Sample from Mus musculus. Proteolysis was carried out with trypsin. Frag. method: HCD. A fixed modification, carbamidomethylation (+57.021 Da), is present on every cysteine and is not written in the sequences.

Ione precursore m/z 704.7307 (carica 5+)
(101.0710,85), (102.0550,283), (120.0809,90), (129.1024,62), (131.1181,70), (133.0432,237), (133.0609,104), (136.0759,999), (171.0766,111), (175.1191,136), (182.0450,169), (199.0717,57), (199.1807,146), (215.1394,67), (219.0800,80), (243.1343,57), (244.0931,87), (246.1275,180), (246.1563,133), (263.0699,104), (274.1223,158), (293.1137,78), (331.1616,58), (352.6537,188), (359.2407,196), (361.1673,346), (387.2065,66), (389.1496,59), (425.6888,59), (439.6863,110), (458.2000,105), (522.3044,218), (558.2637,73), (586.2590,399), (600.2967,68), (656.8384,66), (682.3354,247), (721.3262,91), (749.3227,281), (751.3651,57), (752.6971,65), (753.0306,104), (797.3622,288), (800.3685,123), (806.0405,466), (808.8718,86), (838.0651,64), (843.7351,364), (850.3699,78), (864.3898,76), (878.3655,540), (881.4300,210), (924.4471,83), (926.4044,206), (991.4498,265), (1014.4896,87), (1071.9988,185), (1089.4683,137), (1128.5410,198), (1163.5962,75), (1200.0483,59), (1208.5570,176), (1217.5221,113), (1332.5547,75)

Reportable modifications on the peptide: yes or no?
No modification to report.

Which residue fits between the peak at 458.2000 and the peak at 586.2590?
The spacing of 128.0590 matches glutamine (Q), whose residue mass is 128.0586.

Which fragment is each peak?
175.12 y1, 246.16 y2, 359.24 y3, 522.30 y4, 682.34 y5, 797.36 y6, 926.40 y7, 1089.47 y8, 1217.52 y9, 1332.55 y10, 1014.49 y16++, 1072.00 y17++, 1128.54 y18++, 752.70 y18+++, 1208.56 y19++, 806.04 y19+++, 843.74 y20+++, 881.43 y21+++, 924.45 y22+++, 458.20 b4, 586.26 b5, 749.32 b6, 878.37 b7, 439.69 b7++, 991.45 b8, 1200.05 y19-NH3++, 558.26 a5, 721.33 a6, 850.37 a7, 215.14 int(EL-CO), 243.13 int(EL), 244.09 int(DQ), 246.13 int(LC-CO), 274.12 int(LC), 293.11 int(YE), 387.21 int(LLC), 389.15 int(CLD), 101.07 immonium Q, 102.06 immonium E, 133.04 immonium C(cam), 136.08 immonium Y, 753.03 y18+++ iso1

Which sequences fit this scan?
ADRDQYELLCLDNTRKPVDQYEDCYLAR 0.99